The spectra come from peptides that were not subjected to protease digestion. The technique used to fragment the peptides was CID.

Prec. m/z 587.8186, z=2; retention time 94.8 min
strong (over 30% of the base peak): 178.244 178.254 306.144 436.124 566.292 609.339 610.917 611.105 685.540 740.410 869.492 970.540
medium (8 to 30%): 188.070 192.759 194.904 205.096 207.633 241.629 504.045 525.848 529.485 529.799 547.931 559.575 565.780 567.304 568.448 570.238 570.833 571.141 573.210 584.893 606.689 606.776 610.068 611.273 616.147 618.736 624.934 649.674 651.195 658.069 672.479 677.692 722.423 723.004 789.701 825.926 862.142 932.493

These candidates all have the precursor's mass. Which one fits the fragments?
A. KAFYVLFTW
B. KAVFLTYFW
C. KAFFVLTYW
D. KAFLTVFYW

Option A. Matching b and y ions: 7 for A, 2 for B, 2 for C and 2 for D.

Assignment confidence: 99%
Fragment ions: 205.10 [y_1], 306.14 [y_2], 566.29 [y_4], 609.34 [b_5], 722.42 [b_6], 869.49 [b_7], 970.54 [b_8]